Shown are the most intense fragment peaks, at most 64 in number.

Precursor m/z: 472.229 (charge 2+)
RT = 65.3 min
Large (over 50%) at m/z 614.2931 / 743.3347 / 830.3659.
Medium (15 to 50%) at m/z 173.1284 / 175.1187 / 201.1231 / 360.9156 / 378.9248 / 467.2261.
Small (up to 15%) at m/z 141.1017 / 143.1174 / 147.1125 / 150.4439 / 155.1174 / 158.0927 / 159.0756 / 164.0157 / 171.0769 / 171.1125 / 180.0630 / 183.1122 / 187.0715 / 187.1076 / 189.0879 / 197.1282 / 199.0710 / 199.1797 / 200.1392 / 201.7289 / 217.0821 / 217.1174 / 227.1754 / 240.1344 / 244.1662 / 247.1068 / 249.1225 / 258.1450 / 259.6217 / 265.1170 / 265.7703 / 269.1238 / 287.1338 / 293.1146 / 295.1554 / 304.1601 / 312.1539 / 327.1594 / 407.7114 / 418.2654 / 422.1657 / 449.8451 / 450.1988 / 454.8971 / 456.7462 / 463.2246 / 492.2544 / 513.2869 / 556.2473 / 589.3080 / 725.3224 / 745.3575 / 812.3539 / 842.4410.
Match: LSEFYER (fairly high) / ISEFYER (very low)
PTMs: none
Matched intensity: 67%
Cleavages seen: 6 of 6
Stretches of unproven order: none
Ion assignments for the leading candidate: 830.3659 is y6, 743.3347 is y5, 614.2931 is y4, 175.1187 is y1, 173.1284 is a2, 467.2261 is y3, 201.1231 is b2, 183.1122 is b2-H2O, 725.3224 is y5-H2O, 217.0821 is internal SE, 450.1988 is y3-NH3, 812.3539 is y6-H2O, 304.1601 is y2, 158.0927 is y1-NH3, 287.1338 is y2-NH3, 199.0710 is internal SE-H2O, 293.1146 is internal YE, 463.2246 is prec-H2O^2, 189.0879 is internal SE-CO, 312.1539 is b3-H2O, 265.1170 is internal YE-CO

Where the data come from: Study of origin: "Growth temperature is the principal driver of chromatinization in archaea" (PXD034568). Experimental condition: organism: Methanomassiliicoccus luminyensis; strain: DSM 25720; material: cells; extract: whole cell extract; time: 10 days growth. Proteins were subjected to digestion with trypsin. Acquisition: HCD on Q Exactive.